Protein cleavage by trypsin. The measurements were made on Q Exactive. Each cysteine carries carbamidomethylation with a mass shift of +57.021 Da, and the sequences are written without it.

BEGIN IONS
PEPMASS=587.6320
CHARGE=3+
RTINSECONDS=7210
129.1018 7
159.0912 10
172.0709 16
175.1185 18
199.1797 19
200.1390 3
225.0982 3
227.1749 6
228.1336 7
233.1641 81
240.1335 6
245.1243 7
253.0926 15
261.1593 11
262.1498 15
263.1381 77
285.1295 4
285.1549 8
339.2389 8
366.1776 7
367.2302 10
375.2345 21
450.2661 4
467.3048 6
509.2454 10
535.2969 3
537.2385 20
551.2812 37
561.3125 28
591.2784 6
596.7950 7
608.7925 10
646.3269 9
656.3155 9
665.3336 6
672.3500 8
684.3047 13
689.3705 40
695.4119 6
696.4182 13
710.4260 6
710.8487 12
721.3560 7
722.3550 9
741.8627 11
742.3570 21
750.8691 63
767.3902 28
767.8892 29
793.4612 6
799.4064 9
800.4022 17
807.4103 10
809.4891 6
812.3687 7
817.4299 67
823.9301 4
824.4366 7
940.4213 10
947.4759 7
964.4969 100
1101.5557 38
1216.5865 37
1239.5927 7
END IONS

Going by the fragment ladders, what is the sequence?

Precursor m/z = 587.6320, charge = 3+, neutral mass = 1759.874 Da.

With water plus a proton (19.018) as the starting point, the y ladder from the C-terminus reads:
y1 175.1185: +156.1007 = R
y2 262.1498: +87.0313 = S
y3 375.2345: +113.0847 = L/I
y4 561.3125: +186.0780 = W
y5 689.3705: +128.0580 = Q
y6 817.4299: +128.0594 = Q
y7 964.4969: +147.0670 = F
y8 1101.5557: +137.0588 = H
y9 1216.5865: +115.0308 = D
From the last y ion up to MH+: 544.29 = a stretch that the mass alone does not identify

Result: [544.29]DHFQQWLSR, incomplete where a mass is shown. Any L could be I.

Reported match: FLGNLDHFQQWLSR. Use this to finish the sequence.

- FLGNL: calculated 544.301, observed 544.29
Calculated mass 1759.879 Da; observed 1759.874 Da.

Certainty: confident, 99%
Fragment matches:
m/z 159.0912: immonium W
m/z 172.0709: int(GN)
m/z 175.1185: y1
m/z 200.1390: int(NL-CO)
m/z 225.0982: int(DH-CO)
m/z 228.1336: int(NL)
m/z 233.1641: a2
m/z 245.1243: y2-NH3
m/z 253.0926: int(DH)
m/z 261.1593: b2
m/z 262.1498: y2
m/z 285.1549: int(LGN)
m/z 366.1776: int(LDH)
m/z 375.2345: y3
m/z 551.2812: y8^2
m/z 561.3125: y4
m/z 608.7925: y9^2
m/z 665.3336: y10^2
m/z 672.3500: y5-NH3
m/z 689.3705: y5
m/z 722.3550: y11^2
m/z 741.8627: b12-NH3^2
m/z 742.3570: y12-NH3^2
m/z 750.8691: y12^2
m/z 800.4022: y6-NH3
m/z 807.4103: y13^2
m/z 817.4299: y6
m/z 947.4759: y7-NH3
m/z 964.4969: y7
m/z 1101.5557: y8
m/z 1216.5865: y9